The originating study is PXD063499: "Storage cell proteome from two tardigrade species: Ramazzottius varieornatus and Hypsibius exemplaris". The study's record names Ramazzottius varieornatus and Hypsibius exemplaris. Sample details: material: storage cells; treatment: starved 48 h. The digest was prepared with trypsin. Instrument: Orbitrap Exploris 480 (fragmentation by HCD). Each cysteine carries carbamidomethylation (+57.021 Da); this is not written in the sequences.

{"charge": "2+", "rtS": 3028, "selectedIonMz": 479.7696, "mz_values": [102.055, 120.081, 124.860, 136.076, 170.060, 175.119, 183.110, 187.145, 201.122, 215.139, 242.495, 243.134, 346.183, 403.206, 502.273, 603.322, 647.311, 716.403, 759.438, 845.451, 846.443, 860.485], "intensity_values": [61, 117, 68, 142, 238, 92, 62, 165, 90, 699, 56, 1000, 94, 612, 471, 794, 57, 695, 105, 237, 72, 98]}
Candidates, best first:
1. IEITVGGGGR | confident, 99%
PTMs: none | Theoretical neutral mass: 957.5243 Da | Explained intensity: 80% | Bonds covered: 7 of 9 | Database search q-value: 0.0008 | Taxon: Hypsibius exemplaris | Measured neutral mass: 957.525 Da | Residues whose order the peaks leave open: none
Assignments: 102.055 (E immonium) | 175.119 (y1) | 201.122 (TV internal) | 215.139 (a2) | 243.134 (b2) | 346.183 (y4) | 403.206 (y5) | 502.273 (y6) | 603.322 (y7) | 716.403 (y8) | 845.451 (y9)